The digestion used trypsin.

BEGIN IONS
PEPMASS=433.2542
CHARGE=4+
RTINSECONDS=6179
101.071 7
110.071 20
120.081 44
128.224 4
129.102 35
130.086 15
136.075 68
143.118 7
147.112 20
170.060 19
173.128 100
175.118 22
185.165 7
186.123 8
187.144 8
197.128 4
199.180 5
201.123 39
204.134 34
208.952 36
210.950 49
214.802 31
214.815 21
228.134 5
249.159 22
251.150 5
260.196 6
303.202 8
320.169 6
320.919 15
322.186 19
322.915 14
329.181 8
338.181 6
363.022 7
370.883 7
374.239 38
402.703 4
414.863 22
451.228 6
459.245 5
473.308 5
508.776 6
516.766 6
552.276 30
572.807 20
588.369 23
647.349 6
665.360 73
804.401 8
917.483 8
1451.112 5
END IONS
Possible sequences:
1) ISISEHHIVQIVAVGK	99%
Mass error: -0.6 ppm
Backbone bonds with an ion: 10 of 15
Observed mass: 1728.988 Da
Stretches of unproven order: I1-S2, I3-H7
Fragment matches:
101.071,imm Q
110.071,imm H
129.102,y1-18
130.086,y1-17
147.112,y1
173.128,a2
186.123,y2-18
201.123,b2
204.134,y2
228.134,internal AVG
303.202,y3
374.239,y4
402.703,b7^2
459.245,b8^2
473.308,y5
508.776,b9^2
572.807,b10^2
804.401,b7
917.483,b8